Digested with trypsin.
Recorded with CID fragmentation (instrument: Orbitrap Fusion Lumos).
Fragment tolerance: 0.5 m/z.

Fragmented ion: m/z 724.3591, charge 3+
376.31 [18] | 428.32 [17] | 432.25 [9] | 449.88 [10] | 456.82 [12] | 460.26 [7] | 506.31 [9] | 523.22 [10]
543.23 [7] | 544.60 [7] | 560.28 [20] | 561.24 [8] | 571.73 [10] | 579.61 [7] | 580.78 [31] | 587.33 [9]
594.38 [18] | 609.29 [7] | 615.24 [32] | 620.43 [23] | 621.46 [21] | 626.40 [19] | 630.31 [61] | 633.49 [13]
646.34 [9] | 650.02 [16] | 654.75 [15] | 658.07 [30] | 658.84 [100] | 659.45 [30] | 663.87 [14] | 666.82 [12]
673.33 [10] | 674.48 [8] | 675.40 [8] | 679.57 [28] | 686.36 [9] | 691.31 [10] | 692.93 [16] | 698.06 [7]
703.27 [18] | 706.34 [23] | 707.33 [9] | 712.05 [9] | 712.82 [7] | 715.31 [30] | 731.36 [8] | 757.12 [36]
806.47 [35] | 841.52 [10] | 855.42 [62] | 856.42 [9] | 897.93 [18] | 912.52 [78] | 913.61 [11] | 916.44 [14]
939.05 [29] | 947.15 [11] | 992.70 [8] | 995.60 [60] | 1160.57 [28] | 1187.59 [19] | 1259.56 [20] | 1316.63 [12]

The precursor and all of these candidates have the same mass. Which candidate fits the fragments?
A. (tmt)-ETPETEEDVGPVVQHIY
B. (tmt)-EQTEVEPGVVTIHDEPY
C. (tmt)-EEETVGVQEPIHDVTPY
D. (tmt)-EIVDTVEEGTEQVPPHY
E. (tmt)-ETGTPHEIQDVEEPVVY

(A)

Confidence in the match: 99%
Ion assignments:
y7^2 428.32
y3 432.25
y8^2 456.82
b2 460.26
y9^2 506.31
y4-NH3 543.23
y4 560.28
y4 isotope 561.24
b8-H2O^2 571.73
b8^2 580.78
b9^2 630.31
b10-H2O^2 650.02
b10^2 658.84
y5 659.45
b4 686.36
y12^2 692.93
b12^2 757.12
b13^2 806.47
y7 855.42
y16-H2O^2 897.93
y8 912.52
y8 isotope 913.61
b6 916.44
b15^2 939.05
b16^2 995.60
b8 1160.57
b9 1259.56
b10 1316.63